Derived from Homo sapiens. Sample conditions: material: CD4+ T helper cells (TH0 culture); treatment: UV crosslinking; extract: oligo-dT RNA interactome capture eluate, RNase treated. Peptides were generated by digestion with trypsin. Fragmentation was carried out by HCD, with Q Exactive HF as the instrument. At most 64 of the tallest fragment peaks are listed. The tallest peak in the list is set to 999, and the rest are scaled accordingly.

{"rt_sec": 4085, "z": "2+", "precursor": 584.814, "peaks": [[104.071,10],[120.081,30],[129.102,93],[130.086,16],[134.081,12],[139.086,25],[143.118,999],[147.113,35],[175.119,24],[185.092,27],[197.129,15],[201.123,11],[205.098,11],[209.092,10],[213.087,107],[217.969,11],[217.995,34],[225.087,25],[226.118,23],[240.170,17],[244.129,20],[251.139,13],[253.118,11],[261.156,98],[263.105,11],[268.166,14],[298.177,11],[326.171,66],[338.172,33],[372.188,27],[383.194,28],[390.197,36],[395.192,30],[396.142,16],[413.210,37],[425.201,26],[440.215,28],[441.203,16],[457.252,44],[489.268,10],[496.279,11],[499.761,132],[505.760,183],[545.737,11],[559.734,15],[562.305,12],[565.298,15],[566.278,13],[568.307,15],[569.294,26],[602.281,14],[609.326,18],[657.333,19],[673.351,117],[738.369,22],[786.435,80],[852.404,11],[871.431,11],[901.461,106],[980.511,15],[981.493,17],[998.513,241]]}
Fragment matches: 147.113 = y1 +K | 261.156 = y2 +N | 390.197 = y3 +E | 489.268 = y4 +V | 673.351 = y6 +SP | 786.435 = y7 +L | 901.461 = y8 +D | 998.513 = y9 +P | 499.761 = y9++ | 268.166 = b2 +(cam)-LP | 383.194 = b3 +D | 496.279 = b4 +L | 129.102 = y1-H2O | 130.086 = y1-NH3 | 244.129 = y2-NH3 | 372.188 = y3-H2O | 568.307 = y5-H2O | 569.294 = y5-NH3 | 980.511 = y9-H2O | 981.493 = y9-NH3 | 565.298 = b5-H2O | 143.118 = a1 | 240.170 = a2 | 185.092 = internal SP | 197.129 = internal PV | 201.123 = internal LS | 213.087 = internal PD | 298.177 = internal LSP | 326.171 = internal PDL | 440.215 = internal PVEN | 609.326 = internal PDLSPV
Possible sequences:
- (cam)-LPDLSPVENK, probability 0.85
Calculated mass: 1167.6136 Da
Explained intensity: 76%
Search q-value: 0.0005
Measured neutral mass: 1167.613 Da
Residues the ladder does not order: S5-P6